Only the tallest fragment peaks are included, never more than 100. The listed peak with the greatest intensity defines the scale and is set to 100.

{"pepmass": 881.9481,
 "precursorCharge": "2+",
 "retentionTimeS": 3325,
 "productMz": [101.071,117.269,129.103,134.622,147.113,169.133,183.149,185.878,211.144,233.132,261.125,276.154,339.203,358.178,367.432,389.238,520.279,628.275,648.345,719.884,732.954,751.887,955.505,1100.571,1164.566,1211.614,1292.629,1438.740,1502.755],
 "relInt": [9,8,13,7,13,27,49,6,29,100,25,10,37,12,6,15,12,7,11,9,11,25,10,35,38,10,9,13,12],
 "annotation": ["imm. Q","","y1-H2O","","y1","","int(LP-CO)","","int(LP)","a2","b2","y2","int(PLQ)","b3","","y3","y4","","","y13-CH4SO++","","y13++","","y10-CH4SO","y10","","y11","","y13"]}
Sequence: M[Oxidation]LPLQGAQM[Oxidation]LQMLEK
Conf.: almost certain, 98%
Modifications: oxidation on M1 and oxidation on M9
Formula: C75H131N19O23S3
Calculated monoisotopic mass: 1761.8827 Da
Precursor mass error: -0.6 ppm
Explained intensity: 80%
Bond coverage: 8 of 14
Organism: Homo sapiens
Residues whose order the peaks leave open: M1-L2, G6-Q11

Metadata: This sample is of Homo sapiens origin. Sample conditions: run type: fraction series; material: kidney cortex biopsy, pooled; fraction: gel slice 17. The proteins underwent trypsin digestion. Instrument used: Q Exactive HF.